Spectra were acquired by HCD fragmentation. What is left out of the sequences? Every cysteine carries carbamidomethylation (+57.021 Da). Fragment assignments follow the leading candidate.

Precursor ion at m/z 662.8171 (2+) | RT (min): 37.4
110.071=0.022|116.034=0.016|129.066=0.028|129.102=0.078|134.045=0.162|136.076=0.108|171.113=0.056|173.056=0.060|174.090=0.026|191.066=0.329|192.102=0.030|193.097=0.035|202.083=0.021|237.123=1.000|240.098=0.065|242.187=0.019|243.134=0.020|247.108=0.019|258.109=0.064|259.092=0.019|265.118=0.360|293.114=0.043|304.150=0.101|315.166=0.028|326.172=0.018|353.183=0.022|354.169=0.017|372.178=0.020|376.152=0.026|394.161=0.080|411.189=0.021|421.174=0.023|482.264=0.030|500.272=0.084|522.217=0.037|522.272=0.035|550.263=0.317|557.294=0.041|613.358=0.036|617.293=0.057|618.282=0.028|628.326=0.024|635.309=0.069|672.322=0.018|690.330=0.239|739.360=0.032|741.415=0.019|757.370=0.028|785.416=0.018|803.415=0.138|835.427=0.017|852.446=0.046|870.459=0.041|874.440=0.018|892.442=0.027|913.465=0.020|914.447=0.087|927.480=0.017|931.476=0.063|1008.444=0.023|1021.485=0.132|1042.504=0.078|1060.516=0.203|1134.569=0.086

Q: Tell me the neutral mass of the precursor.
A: M = (m/z − 1.00728) × 2 = 1323.620 Da.

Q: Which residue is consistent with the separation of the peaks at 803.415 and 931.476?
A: A difference of 128.061 is observed; it matches glutamine (Q), residue mass 128.059.

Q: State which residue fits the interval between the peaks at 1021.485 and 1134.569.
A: The distance between the peaks is 113.084, which fits the residue mass of leucine or isoleucine (L/I), 113.084.

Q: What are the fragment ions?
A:
* 134.045 = y1 +D
* 191.066 = y2 +G
* 304.150 = y3 +L
* 690.330 = y6 +KEE
* 803.415 = y7 +L
* 931.476 = y8 +Q
* 1060.516 = y9 +E
* 265.118 = b2 +TY
* 394.161 = b3 +E
* 522.217 = b4 +Q
* 635.309 = b5 +L
* 892.442 = b7 +KE
* 1021.485 = b8 +E
* 1134.569 = b9 +L
* 116.034 = y1-H2O
* 173.056 = y2-H2O
* 672.322 = y6-H2O
* 913.465 = y8-H2O
* 914.447 = y8-NH3
* 1042.504 = y9-H2O
* 247.108 = b2-H2O
* 376.152 = b3-H2O
* 617.293 = b5-H2O
* 618.282 = b5-NH3
* 237.123 = a2
* 171.113 = int. LG
* 240.098 = int. EQ-H2O
* 242.187 = int. LK
* 243.134 = int. EL
* 258.109 = int. EQ
* 259.092 = int. EE
* 293.114 = int. YE
* 354.169 = int. EEL-H2O
* 372.178 = int. EEL
* 421.174 = int. YEQ
* 500.272 = int. LKEE
* 136.076 = imm Y

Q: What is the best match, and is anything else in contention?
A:
1) TYEQLKEELGD (firm)

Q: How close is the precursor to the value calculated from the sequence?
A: Calculation gives m/z 662.8170, hence an error of +0.2 ppm.